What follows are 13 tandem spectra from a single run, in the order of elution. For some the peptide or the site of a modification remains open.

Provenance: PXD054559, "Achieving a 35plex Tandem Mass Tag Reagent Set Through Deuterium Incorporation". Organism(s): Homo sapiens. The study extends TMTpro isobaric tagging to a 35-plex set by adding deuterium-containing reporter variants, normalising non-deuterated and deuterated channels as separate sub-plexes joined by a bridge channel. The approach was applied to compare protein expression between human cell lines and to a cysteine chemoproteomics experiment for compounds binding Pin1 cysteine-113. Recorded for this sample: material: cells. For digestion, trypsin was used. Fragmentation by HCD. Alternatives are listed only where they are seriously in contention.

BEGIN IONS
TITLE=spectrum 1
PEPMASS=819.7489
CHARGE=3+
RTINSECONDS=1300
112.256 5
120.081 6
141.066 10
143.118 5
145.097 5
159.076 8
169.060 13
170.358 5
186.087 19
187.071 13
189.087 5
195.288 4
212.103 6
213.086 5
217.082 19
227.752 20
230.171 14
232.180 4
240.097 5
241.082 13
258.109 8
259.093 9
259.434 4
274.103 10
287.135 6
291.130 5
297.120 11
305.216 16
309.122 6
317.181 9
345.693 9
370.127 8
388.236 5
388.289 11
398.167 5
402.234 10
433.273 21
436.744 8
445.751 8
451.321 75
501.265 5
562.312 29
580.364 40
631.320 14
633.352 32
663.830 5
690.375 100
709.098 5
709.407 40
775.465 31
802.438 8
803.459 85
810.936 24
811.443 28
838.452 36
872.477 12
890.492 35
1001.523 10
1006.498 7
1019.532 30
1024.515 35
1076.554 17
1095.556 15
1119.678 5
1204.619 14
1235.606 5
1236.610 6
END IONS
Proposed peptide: [TMTpro]-QEAGISEGQGTAGEEEEK[TMTpro]
Match confidence: firm, 99%
Intensity explained: 75%
Interpreted peaks: 690.375 [b4], 803.459 [b5], 451.321 [y1], 709.407 [y3], 580.364 [y2], 838.452 [y4], 1024.515 [y6], 890.492 [b6], 633.352 [b3], 775.465 [a5], 1019.532 [b7], 562.312 [b2], 433.273 [b1], 186.087 [int(GQ)], 217.082 [int(SE)], 1076.554 [b8], 305.216 [cleaved tag], 1095.556 [y7], 1204.619 [b9], 241.082 [int(EE-H2O)], 169.060 [int(EG-H2O)], 187.071 [int(EG)], 872.477 [b6-H2O], 141.066 [int(GT-H2O)], 274.103 [int(SEG)], 1001.523 [b7-H2O], 259.093 [int(EE)], 159.076 [int(GT)], 258.109 [int(EAG)], 1006.498 [y6-H2O], 1236.610 [y9-H2O iso1], 287.135 [int(QGT)], 189.087 [int(SE-CO)], 1235.606 [y9-H2O], 240.097 [int(EAG-H2O)]

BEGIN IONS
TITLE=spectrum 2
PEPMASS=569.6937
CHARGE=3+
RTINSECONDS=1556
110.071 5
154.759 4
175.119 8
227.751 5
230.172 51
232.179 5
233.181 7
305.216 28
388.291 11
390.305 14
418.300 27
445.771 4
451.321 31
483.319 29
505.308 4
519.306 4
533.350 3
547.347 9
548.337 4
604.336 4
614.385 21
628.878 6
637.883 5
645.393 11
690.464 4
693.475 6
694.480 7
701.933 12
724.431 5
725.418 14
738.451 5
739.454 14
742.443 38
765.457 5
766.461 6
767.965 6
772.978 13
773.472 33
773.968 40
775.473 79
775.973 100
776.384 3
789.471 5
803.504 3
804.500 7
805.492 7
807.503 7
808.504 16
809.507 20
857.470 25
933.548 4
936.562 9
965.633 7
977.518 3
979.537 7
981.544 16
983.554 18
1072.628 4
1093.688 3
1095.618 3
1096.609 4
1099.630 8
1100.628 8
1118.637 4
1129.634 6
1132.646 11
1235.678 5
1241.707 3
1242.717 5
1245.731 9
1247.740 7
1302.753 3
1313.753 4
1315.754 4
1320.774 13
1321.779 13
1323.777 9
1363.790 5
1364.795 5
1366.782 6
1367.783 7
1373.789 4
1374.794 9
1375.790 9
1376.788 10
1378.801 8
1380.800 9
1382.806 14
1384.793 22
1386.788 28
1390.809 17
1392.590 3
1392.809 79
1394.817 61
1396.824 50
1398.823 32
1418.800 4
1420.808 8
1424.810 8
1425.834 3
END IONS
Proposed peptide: [TMTpro]-LK[TMTpro]DAGYK[TMTpro]
Match confidence: tentative, 50%
Alternatives: [TMTpro]-LK[TMTpro]DAYGK[TMTpro] [speculative, 25%]
These differ by one swap of neighbours.
Interpreted peaks (best match): 742.443 [y4], 451.321 [y1], 483.319 [b3^2], 305.216 [cleaved tag], 418.300 [b1], 857.470 [y5], 614.385 [y2], 725.418 [y4-NH3], 390.305 [a1], 645.393 [y6^2], 547.347 [b5^2], 965.633 [b3], 628.878 [b6^2], 724.431 [y4-H2O], 1093.688 [b5]

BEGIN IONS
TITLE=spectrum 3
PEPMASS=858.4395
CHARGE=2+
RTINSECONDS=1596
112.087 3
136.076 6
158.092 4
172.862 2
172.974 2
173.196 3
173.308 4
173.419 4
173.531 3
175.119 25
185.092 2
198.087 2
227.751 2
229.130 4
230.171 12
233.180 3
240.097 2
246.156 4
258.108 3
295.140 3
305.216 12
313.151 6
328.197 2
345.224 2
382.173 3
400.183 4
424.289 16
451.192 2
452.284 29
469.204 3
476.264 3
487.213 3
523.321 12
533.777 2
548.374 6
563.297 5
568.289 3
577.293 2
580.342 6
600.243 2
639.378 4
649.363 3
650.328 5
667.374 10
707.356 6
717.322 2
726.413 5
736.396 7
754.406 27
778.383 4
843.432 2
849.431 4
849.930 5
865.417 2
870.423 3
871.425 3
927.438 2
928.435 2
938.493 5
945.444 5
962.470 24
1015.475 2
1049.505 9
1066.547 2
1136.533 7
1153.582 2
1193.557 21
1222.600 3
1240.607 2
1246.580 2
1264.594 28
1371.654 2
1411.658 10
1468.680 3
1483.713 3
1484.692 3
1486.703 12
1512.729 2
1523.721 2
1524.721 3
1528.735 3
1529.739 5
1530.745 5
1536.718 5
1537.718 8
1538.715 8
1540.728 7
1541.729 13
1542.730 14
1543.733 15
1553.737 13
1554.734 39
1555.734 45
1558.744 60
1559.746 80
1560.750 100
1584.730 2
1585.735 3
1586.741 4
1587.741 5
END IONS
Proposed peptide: [TMTpro]-FAGSSPSQSSMVAR
Match confidence: firm, 99%
Intensity explained: 37%
Interpreted peaks: 452.284 [b1], 1264.594 [y13], 754.406 [b5], 175.119 [y1], 962.470 [y9], 1193.557 [y12], 424.289 [a1], 523.321 [b2], 305.216 [cleaved tag], 667.374 [b4], 1049.505 [y10], 736.396 [b5-H2O], 1136.533 [y11], 313.151 [int(PSQ)], 580.342 [b3], 650.328 [y6], 849.930 [precursor-NH3^2], 938.493 [b7], 563.297 [y5], 726.413 [a5], 945.444 [y9-NH3], 158.092 [y1-NH3], 849.431 [precursor-H2O^2], 246.156 [y2], 778.383 [y7], 400.183 [int(SPSQ)], 229.130 [y2-NH3], 639.378 [a4], 1524.721 [b13-NH3], 476.264 [y4], 295.140 [int(PSQ-H2O)], 112.087 [R-NH3 immonium], 1222.600 [b10-H2O], 649.363 [b4-H2O], 487.213 [int(PSQSS)], 345.224 [y3], 865.417 [y8], 1240.607 [b10], 1246.580 [y13-H2O], 328.197 [y3-NH3], 1371.654 [b11], 1066.547 [b8], 1153.582 [b9]

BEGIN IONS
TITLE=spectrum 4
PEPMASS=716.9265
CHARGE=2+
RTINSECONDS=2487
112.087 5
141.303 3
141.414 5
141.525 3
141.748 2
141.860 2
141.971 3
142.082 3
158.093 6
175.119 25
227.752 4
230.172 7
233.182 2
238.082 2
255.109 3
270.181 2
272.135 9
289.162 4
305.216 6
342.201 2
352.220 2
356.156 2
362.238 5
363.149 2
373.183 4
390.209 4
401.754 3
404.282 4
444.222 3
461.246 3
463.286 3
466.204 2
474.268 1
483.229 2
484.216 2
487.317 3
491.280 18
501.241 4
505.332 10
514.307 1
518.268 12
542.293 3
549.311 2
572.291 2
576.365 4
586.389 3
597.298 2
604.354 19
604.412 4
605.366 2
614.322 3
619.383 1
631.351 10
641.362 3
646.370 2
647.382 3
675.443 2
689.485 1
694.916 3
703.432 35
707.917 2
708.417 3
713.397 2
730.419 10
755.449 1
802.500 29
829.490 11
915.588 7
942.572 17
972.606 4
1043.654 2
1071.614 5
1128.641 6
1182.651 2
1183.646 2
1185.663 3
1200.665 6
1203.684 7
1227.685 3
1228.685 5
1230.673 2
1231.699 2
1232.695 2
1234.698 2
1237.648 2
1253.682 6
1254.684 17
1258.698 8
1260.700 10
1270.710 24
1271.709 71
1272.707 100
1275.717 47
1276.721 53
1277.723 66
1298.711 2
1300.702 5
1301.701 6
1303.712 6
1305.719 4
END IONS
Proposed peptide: [TMTpro]-GEIVVIGATNR
Match confidence: firm, 99%
Intensity explained: 30%
Interpreted peaks: 703.432 [b4], 802.500 [b5], 175.119 [y1], 491.280 [b2], 942.572 [y9], 518.268 [y5], 829.490 [y8], 631.351 [y6], 730.419 [y7], 272.135 [y2-NH3], 915.588 [b6], 158.093 [y1-NH3], 305.216 [cleaved tag], 112.087 [R-NH3 immonium], 1071.614 [y10], 362.238 [b1], 289.162 [y2], 501.241 [y5-NH3], 972.606 [b7], 390.209 [y3], 373.183 [y3-NH3], 576.365 [a3], 614.322 [y6-NH3], 708.417 [precursor-NH3^2], 444.222 [y4-NH3], 463.286 [a2], 461.246 [y4], 270.181 [int(VIG)], 707.917 [precursor-H2O^2], 342.201 [int(EIV)], 713.397 [y7-NH3]

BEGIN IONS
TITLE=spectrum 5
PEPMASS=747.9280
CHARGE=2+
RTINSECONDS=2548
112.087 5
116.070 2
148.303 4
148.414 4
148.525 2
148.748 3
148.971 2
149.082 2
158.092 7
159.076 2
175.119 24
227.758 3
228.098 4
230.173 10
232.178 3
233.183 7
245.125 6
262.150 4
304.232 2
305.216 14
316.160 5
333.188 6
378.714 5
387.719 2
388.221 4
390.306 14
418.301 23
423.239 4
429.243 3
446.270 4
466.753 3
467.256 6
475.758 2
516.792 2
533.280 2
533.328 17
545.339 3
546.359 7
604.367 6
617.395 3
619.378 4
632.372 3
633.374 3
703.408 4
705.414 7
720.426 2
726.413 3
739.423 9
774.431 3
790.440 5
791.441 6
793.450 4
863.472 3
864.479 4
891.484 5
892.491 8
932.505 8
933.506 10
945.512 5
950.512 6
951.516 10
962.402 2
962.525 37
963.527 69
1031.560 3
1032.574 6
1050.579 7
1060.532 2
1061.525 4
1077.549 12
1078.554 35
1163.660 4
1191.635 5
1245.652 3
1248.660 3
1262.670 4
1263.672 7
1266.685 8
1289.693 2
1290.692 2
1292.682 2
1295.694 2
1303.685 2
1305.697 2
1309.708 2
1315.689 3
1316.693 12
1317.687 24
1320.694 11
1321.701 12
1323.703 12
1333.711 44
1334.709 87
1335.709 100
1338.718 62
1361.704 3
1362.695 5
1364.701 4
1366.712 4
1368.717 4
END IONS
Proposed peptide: [TMTpro]-IDATSASVLASR
Match confidence: firm, 99%
Intensity explained: 25%
Interpreted peaks: 962.525 [y10], 175.119 [y1], 418.301 [b1], 533.328 [b2], 390.306 [a1], 305.216 [cleaved tag], 1077.549 [y11], 932.505 [b7-H2O], 705.414 [b4], 158.092 [y1-NH3], 245.125 [y2-NH3], 950.512 [b7], 604.367 [b3], 333.188 [y3], 790.440 [y8], 891.484 [y9], 316.160 [y3-NH3], 112.087 [R-NH3 immonium], 262.150 [y2], 446.270 [y4], 703.408 [y7], 774.431 [b5-H2O], 429.243 [y4-NH3], 1031.560 [b8-H2O], 863.472 [b6], 632.372 [y6], 545.339 [y5], 1060.532 [y11-NH3]

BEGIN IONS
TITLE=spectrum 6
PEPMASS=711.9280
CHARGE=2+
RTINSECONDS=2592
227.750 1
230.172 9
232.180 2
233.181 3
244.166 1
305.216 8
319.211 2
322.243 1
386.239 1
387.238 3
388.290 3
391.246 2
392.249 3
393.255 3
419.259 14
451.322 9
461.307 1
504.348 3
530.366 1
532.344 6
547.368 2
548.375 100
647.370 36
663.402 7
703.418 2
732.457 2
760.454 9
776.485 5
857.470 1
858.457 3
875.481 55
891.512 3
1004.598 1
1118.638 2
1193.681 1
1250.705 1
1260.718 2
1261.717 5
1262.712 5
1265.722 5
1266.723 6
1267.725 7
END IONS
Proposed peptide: [TMTpro]-NLDIDPK[TMTpro]
Match confidence: firm, 99%
Intensity explained: 79%
Interpreted peaks: 548.375 [y2], 875.481 [b5], 647.370 [b3], 419.259 [b1], 760.454 [b4], 451.322 [y1], 305.216 [cleaved tag], 663.402 [y3], 532.344 [b2], 776.485 [y4], 858.457 [b5-NH3], 504.348 [a2], 891.512 [y5], 732.457 [a4], 703.418 [precursor-NH3^2], 1004.598 [y6], 857.470 [b5-H2O], 530.366 [y2-H2O]

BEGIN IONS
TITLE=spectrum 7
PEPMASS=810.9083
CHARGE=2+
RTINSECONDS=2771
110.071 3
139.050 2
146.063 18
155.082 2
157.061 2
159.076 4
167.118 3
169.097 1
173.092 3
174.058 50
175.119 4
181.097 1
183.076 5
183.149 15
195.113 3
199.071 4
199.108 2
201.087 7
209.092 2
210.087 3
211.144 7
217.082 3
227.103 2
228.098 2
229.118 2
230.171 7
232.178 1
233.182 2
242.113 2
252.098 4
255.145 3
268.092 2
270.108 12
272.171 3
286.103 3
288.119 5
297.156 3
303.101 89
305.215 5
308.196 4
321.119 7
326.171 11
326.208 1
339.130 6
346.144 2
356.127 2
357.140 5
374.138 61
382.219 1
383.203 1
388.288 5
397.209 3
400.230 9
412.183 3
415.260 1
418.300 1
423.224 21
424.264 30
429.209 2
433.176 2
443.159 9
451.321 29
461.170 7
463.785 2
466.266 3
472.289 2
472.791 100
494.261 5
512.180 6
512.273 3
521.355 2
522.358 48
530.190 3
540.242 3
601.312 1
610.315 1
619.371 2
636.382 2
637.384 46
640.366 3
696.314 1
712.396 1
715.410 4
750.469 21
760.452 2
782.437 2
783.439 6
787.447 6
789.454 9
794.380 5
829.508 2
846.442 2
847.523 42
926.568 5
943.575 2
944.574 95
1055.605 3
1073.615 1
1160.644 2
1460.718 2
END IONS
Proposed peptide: [Acetyl]-MEASSEPPLDAK[TMTpro]
Match confidence: firm, 99%
Intensity explained: 80%
Interpreted peaks: 472.791 [y6^2], 944.574 [y6], 303.101 [b2], 374.138 [b3], 174.058 [b1], 522.358 [y2], 637.384 [y3], 847.523 [y5], 451.321 [y1], 423.224 [int(PPLD)], 750.469 [y4], 146.063 [a1], 183.149 [int(PL-CO)], 270.108 [int(EAS-H2O)], 326.171 [int(PLD)], 443.159 [b4-H2O], 211.144 [int(PL)], 461.170 [b4], 201.087 [int(EA)], 183.076 [int(EA-H2O)], 926.568 [y6-H2O], 305.215 [cleaved tag], 288.119 [int(EAS)], 494.261 [int(PPLDA)], 308.196 [int(PPL)], 159.076 [int(AS)], 199.071 [int(SE-H2O)], 195.113 [int(PP)], 1055.605 [y7-H2O], 173.092 [int(EA-CO)], 530.190 [b5-H2O], 397.209 [int(PLDA)], 217.082 [int(SE)], 167.118 [int(PP-CO)], 433.176 [a4], 346.144 [a3], 229.118 [int(LD)], 619.371 [y3-H2O], 1160.644 [y8], 356.127 [b3-H2O], 463.785 [y6-H2O^2], 209.092 [int(EP-H2O)], 227.103 [int(EP)], 199.108 [int(EP-CO)], 829.508 [y5-H2O], 1073.615 [y7]

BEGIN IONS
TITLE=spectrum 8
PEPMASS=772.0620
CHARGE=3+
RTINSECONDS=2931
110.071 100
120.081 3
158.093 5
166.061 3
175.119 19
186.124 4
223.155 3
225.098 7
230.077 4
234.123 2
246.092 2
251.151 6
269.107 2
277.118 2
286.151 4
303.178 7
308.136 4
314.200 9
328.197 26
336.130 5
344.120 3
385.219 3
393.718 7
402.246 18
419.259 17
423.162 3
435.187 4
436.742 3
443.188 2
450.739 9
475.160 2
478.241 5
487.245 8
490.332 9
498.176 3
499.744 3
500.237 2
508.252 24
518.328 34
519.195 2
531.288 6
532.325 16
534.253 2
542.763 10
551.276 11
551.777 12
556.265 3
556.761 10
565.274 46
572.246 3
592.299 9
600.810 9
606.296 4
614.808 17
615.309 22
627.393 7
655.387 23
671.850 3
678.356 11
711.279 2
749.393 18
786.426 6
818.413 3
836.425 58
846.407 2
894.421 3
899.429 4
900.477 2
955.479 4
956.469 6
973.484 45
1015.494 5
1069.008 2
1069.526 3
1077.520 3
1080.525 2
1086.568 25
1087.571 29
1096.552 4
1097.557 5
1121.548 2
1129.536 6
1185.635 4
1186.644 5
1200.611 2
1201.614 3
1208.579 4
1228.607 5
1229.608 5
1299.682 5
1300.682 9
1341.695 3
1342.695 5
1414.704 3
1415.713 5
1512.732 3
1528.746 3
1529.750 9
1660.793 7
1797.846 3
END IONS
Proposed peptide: [TMTpro]-NVHMNDNVLHSAFEVGAR
Match confidence: firm, 99%
Intensity explained: 81%
Interpreted peaks: 110.071 [H immonium], 836.425 [y8], 565.274 [b7^2], 973.484 [y9], 518.328 [b2], 1087.571 [y10 iso1], 328.197 [b3^2], 1086.568 [y10], 508.252 [b6^2], 655.387 [b3], 615.309 [b8^2 iso1], 175.119 [y1], 749.393 [y7], 402.246 [y4], 419.259 [b1], 614.808 [b8^2], 678.356 [y6], 556.761 [b7-NH3^2], 450.739 [b5^2], 490.332 [a2], 487.245 [y9^2], 225.098 [int(HS)], 627.393 [a3], 393.718 [b4^2], 303.178 [y3], 786.426 [b4], 1129.536 [b7], 956.469 [y9-NH3], 251.151 [int(LH)], 531.288 [y5], 1186.644 [y11 iso1], 1299.682 [y12], 158.093 [y1-NH3], 1229.608 [b8 iso1], 478.241 [y9-H2O^2], 1228.607 [b8], 1415.713 [y13 iso1], 1342.695 [b9 iso1], 1015.494 [b6], 1185.635 [y11], 230.077 [int(ND)], 606.296 [b8-NH3^2], 286.151 [y3-NH3], 435.187 [int(SAFE)], 955.479 [y9-H2O], 1341.695 [b9], 385.219 [y4-NH3], 818.413 [y8-H2O], 1528.746 [y14], 120.081 [F immonium], 1414.704 [y13], 344.120 [int(NDN)], 223.155 [int(LH-CO)], 556.265 [b7-H2O^2], 499.744 [b6-NH3^2], 1201.614 [a8 iso1], 498.176 [int(HMND)], 269.107 [int(HM)], 475.160 [int(MNDN)], 900.477 [b5], 277.118 [int(FE)], 1200.611 [a8], 443.188 [int(NDNV)], 246.092 [int(MN)]

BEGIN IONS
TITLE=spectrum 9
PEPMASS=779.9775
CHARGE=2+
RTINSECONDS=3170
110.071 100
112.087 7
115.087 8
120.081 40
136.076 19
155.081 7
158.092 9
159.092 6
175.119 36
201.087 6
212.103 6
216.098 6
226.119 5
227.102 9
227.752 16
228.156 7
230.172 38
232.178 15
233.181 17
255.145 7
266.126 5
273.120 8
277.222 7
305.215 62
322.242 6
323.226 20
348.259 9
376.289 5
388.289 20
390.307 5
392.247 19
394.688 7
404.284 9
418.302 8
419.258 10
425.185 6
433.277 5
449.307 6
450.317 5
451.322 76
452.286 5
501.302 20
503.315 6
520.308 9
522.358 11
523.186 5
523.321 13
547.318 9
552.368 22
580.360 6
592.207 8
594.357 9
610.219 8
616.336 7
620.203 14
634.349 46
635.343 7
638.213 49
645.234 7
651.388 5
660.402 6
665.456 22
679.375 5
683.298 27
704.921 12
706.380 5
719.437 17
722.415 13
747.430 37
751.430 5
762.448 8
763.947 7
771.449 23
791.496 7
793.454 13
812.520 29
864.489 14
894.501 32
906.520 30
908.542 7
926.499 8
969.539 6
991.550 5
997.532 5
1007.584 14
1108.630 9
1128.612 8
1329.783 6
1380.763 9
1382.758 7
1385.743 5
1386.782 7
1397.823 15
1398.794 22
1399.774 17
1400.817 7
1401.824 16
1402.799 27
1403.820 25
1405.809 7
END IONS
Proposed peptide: [TMTpro]-SQNIFLTK[TMTpro]
Match confidence: firm, 99%
Intensity explained: 30%
Interpreted peaks: 451.322 [y1], 305.215 [cleaved tag], 634.349 [b3], 120.081 [F immonium], 747.430 [b4], 894.501 [b5], 812.520 [y4], 665.456 [y3], 552.368 [y2], 392.247 [b1], 719.437 [a4], 1007.584 [b6], 1108.630 [b7], 520.308 [b2], 616.336 [b3-H2O]

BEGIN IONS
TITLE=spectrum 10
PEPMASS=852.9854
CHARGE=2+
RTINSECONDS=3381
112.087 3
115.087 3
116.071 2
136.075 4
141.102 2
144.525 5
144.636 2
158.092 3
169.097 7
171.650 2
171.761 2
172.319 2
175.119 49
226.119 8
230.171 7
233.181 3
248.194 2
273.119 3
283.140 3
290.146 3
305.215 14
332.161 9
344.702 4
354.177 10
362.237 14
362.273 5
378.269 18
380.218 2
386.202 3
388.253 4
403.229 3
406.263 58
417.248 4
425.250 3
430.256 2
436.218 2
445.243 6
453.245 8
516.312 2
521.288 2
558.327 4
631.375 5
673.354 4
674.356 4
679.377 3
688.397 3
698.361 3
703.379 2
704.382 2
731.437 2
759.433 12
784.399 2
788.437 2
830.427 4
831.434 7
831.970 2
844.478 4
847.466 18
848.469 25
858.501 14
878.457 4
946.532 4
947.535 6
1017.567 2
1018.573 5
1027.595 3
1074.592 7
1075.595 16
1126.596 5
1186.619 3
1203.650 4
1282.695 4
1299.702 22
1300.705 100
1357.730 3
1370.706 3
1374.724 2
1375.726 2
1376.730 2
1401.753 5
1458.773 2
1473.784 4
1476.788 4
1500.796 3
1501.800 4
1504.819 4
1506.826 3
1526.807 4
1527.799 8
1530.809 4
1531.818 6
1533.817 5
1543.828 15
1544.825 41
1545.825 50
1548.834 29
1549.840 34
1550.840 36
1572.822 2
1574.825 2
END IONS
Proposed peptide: [TMTpro]-TPQGAVPAYLLDR
Match confidence: firm, 99%
Intensity explained: 36%
Interpreted peaks: 406.263 [b1], 175.119 [y1], 1299.702 [y12], 847.466 [y7], 378.269 [a1], 858.501 [b6], 305.215 [cleaved tag], 759.433 [b5], 354.177 [int(PQGA)], 332.161 [int(PAY)], 453.245 [int(PQGAV)], 1074.592 [y10], 445.243 [int(PAYL)], 631.375 [b3], 1282.695 [y12-NH3], 830.427 [y7-NH3], 673.354 [int(PAYLLD)], 946.532 [y8], 136.075 [Y immonium], 844.478 [precursor-NH3^2], 558.327 [int(PAYLL)], 688.397 [b4], 283.140 [int(PQG)], 273.119 [y2-NH3], 290.146 [y2], 679.377 [y5], 158.092 [y1-NH3], 403.229 [y3], 112.087 [R-NH3 immonium], 386.202 [y3-NH3], 516.312 [y4], 1017.567 [y9], 731.437 [a5]

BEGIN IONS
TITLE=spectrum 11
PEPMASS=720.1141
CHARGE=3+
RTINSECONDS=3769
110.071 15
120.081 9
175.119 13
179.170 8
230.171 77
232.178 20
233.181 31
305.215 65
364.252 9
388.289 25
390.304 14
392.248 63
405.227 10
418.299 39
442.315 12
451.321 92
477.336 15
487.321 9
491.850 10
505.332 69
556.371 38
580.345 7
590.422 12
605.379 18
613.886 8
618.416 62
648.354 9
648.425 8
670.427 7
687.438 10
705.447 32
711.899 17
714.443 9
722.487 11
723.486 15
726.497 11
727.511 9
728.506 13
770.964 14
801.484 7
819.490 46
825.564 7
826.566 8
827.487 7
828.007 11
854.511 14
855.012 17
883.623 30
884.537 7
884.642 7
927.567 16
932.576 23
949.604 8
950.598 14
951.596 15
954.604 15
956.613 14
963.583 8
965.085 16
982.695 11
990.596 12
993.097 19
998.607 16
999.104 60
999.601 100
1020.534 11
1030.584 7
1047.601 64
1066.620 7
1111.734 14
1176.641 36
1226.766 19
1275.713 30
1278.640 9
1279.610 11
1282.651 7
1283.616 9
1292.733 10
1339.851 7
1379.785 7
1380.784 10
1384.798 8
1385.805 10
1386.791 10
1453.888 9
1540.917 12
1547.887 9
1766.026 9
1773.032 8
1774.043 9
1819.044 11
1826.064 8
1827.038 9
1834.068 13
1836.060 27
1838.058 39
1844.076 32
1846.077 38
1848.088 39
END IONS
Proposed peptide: [TMTpro]-SLLSNLDEVK[TMTpro]K[TMTpro]
Match confidence: firm, 99%
Intensity explained: 45%
Interpreted peaks: 451.321 [y1], 505.332 [b2], 305.215 [cleaved tag], 1047.601 [b7], 392.248 [b1], 618.416 [b3], 819.490 [b5], 556.371 [y4^2], 1176.641 [b8], 705.447 [b4], 883.623 [y2], 1275.713 [b9], 932.576 [b6], 1226.766 [y5], 855.012 [b10^2 iso1], 477.336 [a2], 854.511 [b10^2], 1111.734 [y4], 770.964 [y8^2], 1540.917 [y8], 442.315 [y2^2], 590.422 [a3], 982.695 [y3], 687.438 [b4-H2O], 491.850 [y3^2], 714.443 [precursor-NH3^3], 487.321 [b2-H2O], 364.252 [a1], 1453.888 [y7], 613.886 [y5^2], 1030.584 [b7-NH3], 801.484 [b5-H2O], 670.427 [y6^2], 1339.851 [y6]

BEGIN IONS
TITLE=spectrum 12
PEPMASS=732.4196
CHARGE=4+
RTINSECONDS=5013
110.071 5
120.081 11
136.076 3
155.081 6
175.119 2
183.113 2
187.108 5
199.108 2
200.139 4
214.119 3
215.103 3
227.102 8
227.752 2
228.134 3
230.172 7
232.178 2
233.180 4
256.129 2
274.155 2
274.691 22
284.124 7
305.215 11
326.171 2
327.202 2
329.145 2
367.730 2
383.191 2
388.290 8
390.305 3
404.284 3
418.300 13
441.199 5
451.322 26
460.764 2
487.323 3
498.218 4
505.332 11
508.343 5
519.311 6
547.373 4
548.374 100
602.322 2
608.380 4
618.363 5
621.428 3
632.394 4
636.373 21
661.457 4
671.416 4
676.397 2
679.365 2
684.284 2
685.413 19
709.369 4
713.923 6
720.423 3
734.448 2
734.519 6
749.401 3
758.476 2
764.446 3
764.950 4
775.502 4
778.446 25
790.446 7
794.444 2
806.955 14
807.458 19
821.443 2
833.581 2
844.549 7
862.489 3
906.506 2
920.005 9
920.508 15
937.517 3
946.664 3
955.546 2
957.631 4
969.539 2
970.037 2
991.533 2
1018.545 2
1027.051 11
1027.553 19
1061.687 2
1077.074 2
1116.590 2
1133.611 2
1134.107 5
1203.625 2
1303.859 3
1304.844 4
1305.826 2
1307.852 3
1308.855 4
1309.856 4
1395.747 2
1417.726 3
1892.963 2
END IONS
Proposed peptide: [TMTpro]-ISMPGFK[TMTpro]GEGPEVDVNLPK[TMTpro]
Match confidence: firm, 99%
Intensity explained: 72%
Interpreted peaks: 548.374 [y2], 451.322 [y1], 778.446 [b9^2], 274.691 [y2^2], 636.373 [b3], 1027.553 [b14^2 iso1], 685.413 [b7^2], 807.458 [b10^2 iso1], 920.508 [b12^2 iso1], 806.955 [b10^2], 418.300 [b1], 305.215 [cleaved tag], 1027.051 [b14^2], 120.081 [F immonium], 505.332 [b2], 920.005 [b12^2], 227.102 [int(PE)], 790.446 [b5], 284.124 [int(EGP)], 155.081 [int(PG)], 713.923 [b8^2], 618.363 [b3-H2O], 441.199 [int(PEVD)], 187.108 [int(VD-CO)], 775.502 [y4], 200.139 [int(NL-CO)], 661.457 [y3], 608.380 [a3], 390.305 [a1], 937.517 [b6], 215.103 [int(VD)], 214.119 [int(VN)], 487.323 [b2-H2O], 228.134 [int(NL)], 970.037 [b13^2 iso1], 326.171 [int(PEV)], 199.108 [int(PE-CO)], 758.476 [y4-NH3], 969.539 [b13^2], 1133.611 [b16^2], 329.145 [int(DVN)], 676.397 [int(K[TMTpro]GEG)], 383.191 [int(GPEV)], 327.202 [int(VNL)], 1018.545 [b14-NH3^2]

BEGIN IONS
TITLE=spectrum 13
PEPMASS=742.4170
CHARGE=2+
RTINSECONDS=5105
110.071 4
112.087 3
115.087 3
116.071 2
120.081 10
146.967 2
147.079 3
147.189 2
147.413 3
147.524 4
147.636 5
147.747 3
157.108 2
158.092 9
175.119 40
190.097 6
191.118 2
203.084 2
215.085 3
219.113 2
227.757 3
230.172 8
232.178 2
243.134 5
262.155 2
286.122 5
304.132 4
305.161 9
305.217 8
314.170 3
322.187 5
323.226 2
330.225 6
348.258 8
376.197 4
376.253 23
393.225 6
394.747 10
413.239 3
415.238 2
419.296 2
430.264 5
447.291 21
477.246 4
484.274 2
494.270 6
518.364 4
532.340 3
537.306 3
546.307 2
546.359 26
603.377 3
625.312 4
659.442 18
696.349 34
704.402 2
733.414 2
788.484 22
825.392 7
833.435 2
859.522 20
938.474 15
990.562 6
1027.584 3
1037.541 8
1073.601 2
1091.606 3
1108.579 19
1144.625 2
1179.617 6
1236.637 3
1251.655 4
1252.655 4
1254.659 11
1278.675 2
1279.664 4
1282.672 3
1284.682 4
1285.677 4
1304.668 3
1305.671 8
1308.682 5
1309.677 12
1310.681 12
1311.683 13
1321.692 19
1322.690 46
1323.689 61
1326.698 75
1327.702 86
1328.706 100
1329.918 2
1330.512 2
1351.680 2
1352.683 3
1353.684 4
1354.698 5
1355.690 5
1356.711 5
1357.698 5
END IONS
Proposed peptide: [TMTpro]-AAVLEAMTAFR
Match confidence: firm, 99%
Intensity explained: 37%
Interpreted peaks: 175.119 [y1], 696.349 [y6], 546.359 [b3], 376.253 [b1], 788.484 [b5], 447.291 [b2], 859.522 [b6], 1108.579 [y10], 659.442 [b4], 938.474 [y8], 120.081 [F immonium], 305.161 [y2-NH3], 158.092 [y1-NH3], 1037.541 [y9], 348.258 [a1], 305.217 [cleaved tag], 825.392 [y7], 393.225 [y3], 494.270 [y4], 990.562 [b7], 286.122 [int(AMT-H2O)], 322.187 [y2], 625.312 [y5], 518.364 [a3], 376.197 [y3-NH3], 304.132 [int(AMT)], 477.246 [y4-NH3], 112.087 [R-NH3 immonium], 413.239 [int(AVLE)], 1091.606 [b8], 314.170 [int(LEA)], 733.414 [precursor-H2O^2], 1073.601 [b8-H2O], 1144.625 [b9-H2O], 157.108 [y1-H2O], 419.296 [a2]